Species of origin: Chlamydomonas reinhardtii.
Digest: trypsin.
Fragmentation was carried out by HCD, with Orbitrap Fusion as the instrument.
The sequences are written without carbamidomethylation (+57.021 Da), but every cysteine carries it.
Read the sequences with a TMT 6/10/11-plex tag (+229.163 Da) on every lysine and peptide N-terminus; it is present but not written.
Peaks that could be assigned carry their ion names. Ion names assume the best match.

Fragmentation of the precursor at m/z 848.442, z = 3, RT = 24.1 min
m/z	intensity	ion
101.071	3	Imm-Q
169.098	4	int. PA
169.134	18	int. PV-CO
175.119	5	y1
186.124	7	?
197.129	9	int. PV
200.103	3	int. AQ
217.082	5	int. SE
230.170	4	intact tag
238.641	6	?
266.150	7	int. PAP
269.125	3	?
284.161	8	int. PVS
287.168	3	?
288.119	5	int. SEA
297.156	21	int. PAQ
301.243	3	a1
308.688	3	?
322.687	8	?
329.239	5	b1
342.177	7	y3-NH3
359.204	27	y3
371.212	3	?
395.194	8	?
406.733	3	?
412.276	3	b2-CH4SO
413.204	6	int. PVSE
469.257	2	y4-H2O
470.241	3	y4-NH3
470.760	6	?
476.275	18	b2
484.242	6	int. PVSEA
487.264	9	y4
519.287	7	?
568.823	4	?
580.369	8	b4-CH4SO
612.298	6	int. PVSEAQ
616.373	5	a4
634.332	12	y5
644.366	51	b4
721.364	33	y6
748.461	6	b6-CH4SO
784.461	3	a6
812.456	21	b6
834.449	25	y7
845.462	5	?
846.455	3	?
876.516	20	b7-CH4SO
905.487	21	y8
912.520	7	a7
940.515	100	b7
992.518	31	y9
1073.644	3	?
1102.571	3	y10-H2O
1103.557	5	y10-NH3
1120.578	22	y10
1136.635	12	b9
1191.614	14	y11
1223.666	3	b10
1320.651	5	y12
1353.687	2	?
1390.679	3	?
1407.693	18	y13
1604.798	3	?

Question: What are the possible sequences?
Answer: VM(+15.99)PAPAQPVSEAQSAISFQPSR
Conf.: secure, 99%
Alternative assignments: -

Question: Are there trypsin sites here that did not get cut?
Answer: No, none.

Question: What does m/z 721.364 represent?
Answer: m/z 721.364 is due to y6, that is, the last 6 residues (SFQPSR), charge 1+.

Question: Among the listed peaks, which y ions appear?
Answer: y1, y3, y4, y5, y6, y7, y8, y9, y10, y11, y12 and y13.